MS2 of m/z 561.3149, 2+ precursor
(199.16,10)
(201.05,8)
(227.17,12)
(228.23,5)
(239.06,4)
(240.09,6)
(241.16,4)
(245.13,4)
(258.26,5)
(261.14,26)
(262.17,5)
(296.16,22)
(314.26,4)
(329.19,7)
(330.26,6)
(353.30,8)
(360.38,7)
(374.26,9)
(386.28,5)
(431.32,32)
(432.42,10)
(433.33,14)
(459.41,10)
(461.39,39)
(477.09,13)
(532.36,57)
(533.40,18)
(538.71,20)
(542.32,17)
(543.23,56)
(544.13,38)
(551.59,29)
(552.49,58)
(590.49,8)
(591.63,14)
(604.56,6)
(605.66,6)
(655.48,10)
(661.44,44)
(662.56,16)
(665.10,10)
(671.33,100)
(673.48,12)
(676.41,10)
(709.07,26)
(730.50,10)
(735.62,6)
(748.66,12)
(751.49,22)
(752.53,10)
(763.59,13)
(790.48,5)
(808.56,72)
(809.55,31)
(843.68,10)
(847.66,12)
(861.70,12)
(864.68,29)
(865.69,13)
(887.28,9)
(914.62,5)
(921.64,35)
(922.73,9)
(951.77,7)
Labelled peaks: [(261.14, "y_2 +NK"), (374.26, "y_3 +L"), (590.49, "y_5 +ES"), (661.44, "y_6 +A"), (808.56, "y_7 +F"), (314.26, "b_3 +LTV"), (532.36, "b_5 +FA"), (790.48, "y_7-H2O"), (730.50, "b_7-H2O"), (433.33, "a_4"), (461.39, "y_4 or b_4"), (552.49, "parent-H2O^2"), (533.40, "b_5 M+1"), (662.56, "y_6 M+1"), (809.55, "y_7 M+1")]
First choice: LTVFAESLNK (99%)
Mods: none
Mass error: +2.2 ppm
Precursor neutral mass: 1120.615 Da

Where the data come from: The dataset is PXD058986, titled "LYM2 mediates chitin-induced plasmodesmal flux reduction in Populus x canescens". The sample was obtained from Populus tremula x Populus alba. The study asks whether poplar LYM2 paralogs and PcLYM2-2 splice variants are made as proteins and bind chitin. Leaf protein extracts of soil-grown grey poplar were enriched on chitin magnetic beads, and the pull-downs were separated by SDS-PAGE, digested in-gel and analysed by LC-MS/MS; there is no control group. Sample conditions: strain: INRA 717-1B4; material: leaf; extract: chitin bead affinity pull-down, SDS-PAGE gel slice in-gel tryptic digest. Digestion: trypsin. MS used: LTQ Orbitrap Velos. Expect fragment mass errors of up to 0.5 m/z.